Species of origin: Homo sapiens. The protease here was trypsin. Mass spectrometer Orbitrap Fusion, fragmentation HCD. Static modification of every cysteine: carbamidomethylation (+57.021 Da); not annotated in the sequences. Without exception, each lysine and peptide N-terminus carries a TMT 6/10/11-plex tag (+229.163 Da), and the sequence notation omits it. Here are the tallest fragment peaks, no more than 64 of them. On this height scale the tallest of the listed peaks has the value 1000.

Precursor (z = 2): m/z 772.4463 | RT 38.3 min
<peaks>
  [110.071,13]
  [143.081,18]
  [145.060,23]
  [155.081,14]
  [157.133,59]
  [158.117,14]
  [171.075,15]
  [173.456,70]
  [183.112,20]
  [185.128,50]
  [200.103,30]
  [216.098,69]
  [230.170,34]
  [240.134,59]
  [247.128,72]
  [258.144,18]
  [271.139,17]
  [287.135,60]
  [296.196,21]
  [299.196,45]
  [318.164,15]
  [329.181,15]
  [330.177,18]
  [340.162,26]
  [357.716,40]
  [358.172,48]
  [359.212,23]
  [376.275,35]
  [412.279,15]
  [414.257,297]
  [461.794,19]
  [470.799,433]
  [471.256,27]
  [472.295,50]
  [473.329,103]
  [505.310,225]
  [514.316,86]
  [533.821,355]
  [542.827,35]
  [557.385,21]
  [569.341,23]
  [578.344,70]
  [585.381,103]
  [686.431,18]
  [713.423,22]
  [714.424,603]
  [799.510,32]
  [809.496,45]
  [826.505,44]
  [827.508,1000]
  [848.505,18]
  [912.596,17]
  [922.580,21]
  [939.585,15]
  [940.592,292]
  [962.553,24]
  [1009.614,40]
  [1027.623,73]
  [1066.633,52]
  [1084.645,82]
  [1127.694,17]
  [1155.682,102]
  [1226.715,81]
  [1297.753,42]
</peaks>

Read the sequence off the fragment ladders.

The neutral mass is 1542.878 Da for the 2+ precursor at m/z 772.4463.

Start at 1.007 (a proton) and follow the b series from the N-terminus:
b1 359.212: +358.205 = E with the terminal +229.16
b2 472.295: +113.083 = L/I
b3 585.381: +113.086 = L/I
b4 714.424: +129.043 = E
b5 827.508: +113.084 = L/I
b6 940.592: +113.084 = L/I
b7 1027.623: +87.031 = S
b8 1084.645: +57.022 = G
b9 1155.682: +71.037 = A
b10 1226.715: +71.033 = A
b11 1297.753: +71.038 = A
Remainder from the last b ion to MH+ minus water: 228.12 = a gap, perhaps D + L/I, or E + V

These singly charged ions give only part of the sequence: ELLELLSGAAA[gap 228.12]. Mass does not tell L from I, so L stands for either.

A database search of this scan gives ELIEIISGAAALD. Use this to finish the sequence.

228.12 = LD (calculated 228.111)
The whole peptide comes to 1542.871 Da, against 1542.878 measured.

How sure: 99%
Fragment assignments: [(827.508, "b5"), (714.424, "b4"), (940.592, "b6"), (585.381, "b3"), (1155.682, "b9"), (1084.645, "b8"), (1226.715, "b10"), (1027.623, "b7"), (247.128, "y2"), (216.098, "internal SGA"), (287.135, "internal SGAA"), (157.133, "internal AL-CO"), (240.134, "internal ISG-H2O"), (1066.633, "b8-H2O"), (472.295, "b2"), (185.128, "internal AL"), (809.496, "b5-H2O"), (1297.753, "b11"), (1009.614, "b7-H2O"), (230.170, "tag ion"), (799.510, "a5"), (200.103, "internal GAA"), (359.212, "b1"), (145.060, "internal SG"), (922.580, "b6-H2O"), (557.385, "a3"), (686.431, "a4"), (143.081, "internal AA"), (258.144, "internal ISG"), (271.139, "internal GAAA"), (912.596, "a6"), (329.181, "internal ISGA"), (318.164, "y3")]